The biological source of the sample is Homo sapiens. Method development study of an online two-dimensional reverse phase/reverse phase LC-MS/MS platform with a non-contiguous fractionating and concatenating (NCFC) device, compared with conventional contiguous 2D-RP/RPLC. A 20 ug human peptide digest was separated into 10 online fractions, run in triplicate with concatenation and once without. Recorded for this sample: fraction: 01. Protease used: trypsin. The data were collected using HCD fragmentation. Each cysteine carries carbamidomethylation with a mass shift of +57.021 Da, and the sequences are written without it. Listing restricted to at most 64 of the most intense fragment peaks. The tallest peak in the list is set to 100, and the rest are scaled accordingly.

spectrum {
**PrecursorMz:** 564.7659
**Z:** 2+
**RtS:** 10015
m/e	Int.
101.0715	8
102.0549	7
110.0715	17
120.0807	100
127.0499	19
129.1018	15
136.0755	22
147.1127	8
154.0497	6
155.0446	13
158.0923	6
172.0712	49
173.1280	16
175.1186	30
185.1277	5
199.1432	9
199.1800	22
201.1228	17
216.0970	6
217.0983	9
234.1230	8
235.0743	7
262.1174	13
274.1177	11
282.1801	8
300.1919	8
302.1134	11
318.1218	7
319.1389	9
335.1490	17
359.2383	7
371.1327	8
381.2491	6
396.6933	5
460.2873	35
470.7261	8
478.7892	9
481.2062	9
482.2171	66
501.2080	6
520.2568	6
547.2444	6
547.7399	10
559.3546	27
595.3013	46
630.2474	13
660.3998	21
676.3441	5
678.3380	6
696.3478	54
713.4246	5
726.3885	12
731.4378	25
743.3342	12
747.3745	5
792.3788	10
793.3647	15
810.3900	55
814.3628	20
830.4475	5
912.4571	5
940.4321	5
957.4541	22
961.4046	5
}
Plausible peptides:
  GNFNTLFCR, 0.99
PTMs: only the fixed ones; Formula: C49H73N15O14S; Monoisotopic mass: 1127.5182 Da; Precursor error: -0.9 ppm; Bonds covered: 7 of 8; Source protein: Translocating chain-associated membrane protein 2 (TRAM2, Q15035); Location: 284-292; Stretches of unproven order: G1-N2
Ion assignments: 120.0807 is imm F | 155.0446 is b2-NH3 | 158.0923 is y1-NH3 | 172.0712 is b2 | 175.1186 is y1 | 216.0970 is int(NT) | 234.1230 is int(NF-CO) | 262.1174 is int(NF) | 302.1134 is b3-NH3 | 318.1218 is y2-NH3 | 319.1389 is b3 | 335.1490 is y2 | 396.6933 is y6-H2O^2+ | 482.2171 is y3 | 595.3013 is y4 | 678.3380 is y5-H2O | 696.3478 is y5 | 792.3788 is y6-H2O | 793.3647 is y6-NH3 | 810.3900 is y6 | 940.4321 is y7-NH3 | 957.4541 is y7